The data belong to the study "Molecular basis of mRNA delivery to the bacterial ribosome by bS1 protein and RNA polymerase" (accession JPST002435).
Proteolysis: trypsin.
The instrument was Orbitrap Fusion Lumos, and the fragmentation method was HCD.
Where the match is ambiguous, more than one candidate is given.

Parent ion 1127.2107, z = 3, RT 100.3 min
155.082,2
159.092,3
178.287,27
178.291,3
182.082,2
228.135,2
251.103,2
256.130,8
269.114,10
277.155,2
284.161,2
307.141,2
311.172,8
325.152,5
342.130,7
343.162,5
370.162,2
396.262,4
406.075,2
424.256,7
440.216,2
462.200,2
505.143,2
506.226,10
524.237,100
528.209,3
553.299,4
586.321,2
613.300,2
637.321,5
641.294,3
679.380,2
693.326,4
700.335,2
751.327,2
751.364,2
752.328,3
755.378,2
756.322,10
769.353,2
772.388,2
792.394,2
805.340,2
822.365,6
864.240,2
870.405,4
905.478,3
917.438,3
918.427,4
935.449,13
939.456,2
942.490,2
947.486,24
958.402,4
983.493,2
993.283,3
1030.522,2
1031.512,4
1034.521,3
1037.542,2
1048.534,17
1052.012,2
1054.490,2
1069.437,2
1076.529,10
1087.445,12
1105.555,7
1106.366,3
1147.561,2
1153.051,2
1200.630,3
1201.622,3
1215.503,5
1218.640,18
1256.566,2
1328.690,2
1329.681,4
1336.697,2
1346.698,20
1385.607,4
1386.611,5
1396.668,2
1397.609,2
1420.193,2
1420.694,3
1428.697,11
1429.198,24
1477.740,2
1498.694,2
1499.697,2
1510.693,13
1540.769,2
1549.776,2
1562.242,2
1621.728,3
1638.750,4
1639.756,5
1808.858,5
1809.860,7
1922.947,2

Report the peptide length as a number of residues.
31 residues.

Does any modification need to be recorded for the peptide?
The answer is no.

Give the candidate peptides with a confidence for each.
{"YIADSNSALLGLQPEDWLDMAEPVNIPGTSY": 0.99}

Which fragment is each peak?
182.082,y1
269.114,y2
370.162,y3
524.237,y5
637.321,y6
751.364,y7
947.486,y9
1076.529,y10
1147.561,y11
277.155,b2
751.327,b7
822.365,b8
935.449,b9
1048.534,b10
1105.555,b11
1218.640,b12
1346.698,b13
251.103,y2-H2O
506.226,y5-H2O
805.340,b8-NH3
917.438,b9-H2O
918.427,b9-NH3
1030.522,b10-H2O
1031.512,b10-NH3
1200.630,b12-H2O
1201.622,b12-NH3
1328.690,b13-H2O
1329.681,b13-NH3
155.082,int(PG)
228.135,int(NI)
256.130,int(PGT)
311.172,int(PVN)
342.130,int(PED)
343.162,int(PGTS)
424.256,int(PVNI)
440.216,int(EPVN)
528.209,int(PEDW)
641.294,int(PEDWL)
756.322,int(PEDWLD)
159.092,imm. W

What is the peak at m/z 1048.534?
m/z 1048.534 is labelled b10, which refers to the first 10 residues (YIADSNSALL), charge 1+.

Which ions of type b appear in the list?
b2, b7, b8, b9, b10, b11, b12 and b13.

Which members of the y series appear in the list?
y1, y2, y3, y5, y6, y7, y9, y10 and y11.

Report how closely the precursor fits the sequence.
The error is +4.0 ppm, given a calculated m/z of 1127.2061.